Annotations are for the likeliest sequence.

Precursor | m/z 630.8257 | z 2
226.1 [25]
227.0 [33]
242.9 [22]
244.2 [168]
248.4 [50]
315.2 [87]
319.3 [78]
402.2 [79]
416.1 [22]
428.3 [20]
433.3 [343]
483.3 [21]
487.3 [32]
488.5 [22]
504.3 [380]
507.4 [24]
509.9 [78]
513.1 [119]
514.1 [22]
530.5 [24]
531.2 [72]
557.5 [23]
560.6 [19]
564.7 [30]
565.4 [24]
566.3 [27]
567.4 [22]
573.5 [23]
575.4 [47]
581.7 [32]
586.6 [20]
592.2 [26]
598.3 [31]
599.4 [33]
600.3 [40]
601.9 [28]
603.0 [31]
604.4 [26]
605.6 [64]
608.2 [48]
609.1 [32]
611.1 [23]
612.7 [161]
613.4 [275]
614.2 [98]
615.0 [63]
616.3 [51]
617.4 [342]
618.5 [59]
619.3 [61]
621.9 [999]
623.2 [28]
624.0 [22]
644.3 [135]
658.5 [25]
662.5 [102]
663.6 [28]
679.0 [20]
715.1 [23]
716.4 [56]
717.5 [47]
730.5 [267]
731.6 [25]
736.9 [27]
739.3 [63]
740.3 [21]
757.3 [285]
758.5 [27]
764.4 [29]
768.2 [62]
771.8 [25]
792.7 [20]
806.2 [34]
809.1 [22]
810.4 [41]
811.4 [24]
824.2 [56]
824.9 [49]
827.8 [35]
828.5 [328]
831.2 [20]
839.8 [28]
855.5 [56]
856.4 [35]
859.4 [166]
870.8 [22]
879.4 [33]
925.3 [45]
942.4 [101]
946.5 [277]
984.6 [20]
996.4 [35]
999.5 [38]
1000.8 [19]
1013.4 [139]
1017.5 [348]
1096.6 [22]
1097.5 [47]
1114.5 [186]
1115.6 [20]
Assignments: y3 (319.3) | y4 (433.3) | y5 (504.3) | y6 (617.4) | y7 (730.5) | y8 (859.4) | y9 (946.5) | y10 (1017.5) | b2 (244.2) | b3 (315.2) | b4 (402.2) | b5 (531.2) | b6 (644.3) | b7 (757.3) | b8 (828.5) | b9 (942.4) | b10 (1013.4) | b11 (1114.5) | y5-NH3 (487.3) | y6-H2O (599.4) | b2-H2O (226.1) | b2-NH3 (227.0) | b5-H2O (513.1) | b8-H2O (810.4) | b10-NH3 (996.4) | b11-H2O (1096.6) | b11-NH3 (1097.5) | precursor-H2O++ (621.9) | y6 13C (618.5) | y7 13C (731.6) | b7 13C (758.5) | b11 13C (1115.6)
Peptide candidates:
1. DQASEIIANATK - 0.99
PTMs: none; Chemical formula: C52H89N15O21; Precursor mass error: +0.9 ppm; Bonds covered: 10 of 11; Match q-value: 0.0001; Observed mass: 1259.637 Da; Residues whose order the peaks leave open: D1-Q2

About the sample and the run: The study's record names Bathymodiolus thermophilus and Bathymodiolus azoricus. The sample: material: gill tissue. The digesting enzyme was trypsin. MS2 resolution: low (0.5 m/z tolerance).